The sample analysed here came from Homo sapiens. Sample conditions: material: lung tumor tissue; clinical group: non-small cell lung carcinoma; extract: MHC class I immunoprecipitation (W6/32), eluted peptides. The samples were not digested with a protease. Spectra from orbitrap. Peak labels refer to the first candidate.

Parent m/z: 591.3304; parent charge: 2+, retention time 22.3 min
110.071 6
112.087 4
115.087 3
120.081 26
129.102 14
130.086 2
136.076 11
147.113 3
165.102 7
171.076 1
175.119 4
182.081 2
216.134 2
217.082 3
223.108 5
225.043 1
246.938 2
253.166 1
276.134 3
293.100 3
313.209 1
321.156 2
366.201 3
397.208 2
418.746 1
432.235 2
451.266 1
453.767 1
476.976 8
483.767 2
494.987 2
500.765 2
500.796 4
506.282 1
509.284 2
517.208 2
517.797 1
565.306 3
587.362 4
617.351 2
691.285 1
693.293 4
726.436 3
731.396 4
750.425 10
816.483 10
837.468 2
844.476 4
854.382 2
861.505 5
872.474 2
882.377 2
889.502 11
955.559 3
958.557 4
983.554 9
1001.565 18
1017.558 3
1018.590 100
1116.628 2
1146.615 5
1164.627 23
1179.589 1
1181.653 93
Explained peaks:
imm(R-NH3): 112.09
imm(F): 120.08
imm(Y): 136.08
y1+: 182.08
b2+: 276.13
y2-NH3+: 321.16
b6++: 366.20
b3+: 432.24
y3+: 451.27
y7++: 453.77
b8++: 500.80
y8-NH3++: 509.28
y8++: 517.80
y4+: 565.31
b5+: 617.35
b6+: 731.40
y6+: 750.43
a7+: 816.48
b7+: 844.48
y7-NH3+: 889.50
b8-NH3+: 983.55
y8-NH3+: 1017.56
prec+: 1181.65
Possible sequences:
- FQRGKNLRY, 0.99
Mods: none
Chemical formula: C53H84N18O13
Monoisotopic mass: 1180.6465 Da
Precursor mass error: -0.2 ppm
Cleavages seen: 7 of 8
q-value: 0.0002
Protein's organism: Homo sapiens
Precursor neutral mass: 1180.646 Da
Residues the ladder does not order: G4-K5